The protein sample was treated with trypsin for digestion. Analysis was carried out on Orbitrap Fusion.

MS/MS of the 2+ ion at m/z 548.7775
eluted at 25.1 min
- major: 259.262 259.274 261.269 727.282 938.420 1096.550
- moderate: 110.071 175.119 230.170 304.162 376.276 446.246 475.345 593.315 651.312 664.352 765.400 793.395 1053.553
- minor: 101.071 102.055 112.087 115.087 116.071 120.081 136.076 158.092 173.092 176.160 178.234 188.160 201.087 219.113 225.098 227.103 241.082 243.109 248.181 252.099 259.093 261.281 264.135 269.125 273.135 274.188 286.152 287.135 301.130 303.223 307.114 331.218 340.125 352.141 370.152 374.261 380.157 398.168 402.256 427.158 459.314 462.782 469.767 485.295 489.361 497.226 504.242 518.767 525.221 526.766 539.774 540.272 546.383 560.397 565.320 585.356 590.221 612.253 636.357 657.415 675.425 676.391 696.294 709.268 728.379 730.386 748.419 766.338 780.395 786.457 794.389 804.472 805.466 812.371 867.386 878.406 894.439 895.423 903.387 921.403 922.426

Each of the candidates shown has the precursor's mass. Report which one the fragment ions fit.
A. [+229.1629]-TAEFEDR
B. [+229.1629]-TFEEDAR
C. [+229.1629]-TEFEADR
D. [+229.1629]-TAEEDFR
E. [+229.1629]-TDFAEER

Option: E; peptide: [+229.1629]-TDFAEER. Per candidate, the matched b and y ions number 5 for A, 4 for B, 4 for C, 5 for D and 10 for E.

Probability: 99%
Ion assignments:
| m/z | ion |
|---|---|
| 102.055 | Imm-E |
| 112.087 | Imm-R-NH3 |
| 120.081 | Imm-F |
| 158.092 | y1-NH3 |
| 175.119 | y1 |
| 230.170 | intact tag |
| 286.152 | y2-H2O |
| 287.135 | y2-NH3 |
| 303.223 | a1 |
| 304.162 | y2 |
| 331.218 | b1 |
| 446.246 | b2 |
| 504.242 | y4 |
| 539.774 | parent-H2O^2 |
| 565.320 | a3 |
| 593.315 | b3 |
| 636.357 | a4 |
| 651.312 | y5 |
| 664.352 | b4 |
| 765.400 | a5 |
| 766.338 | y6 |
| 793.395 | b5 |
| 1096.550 | parent |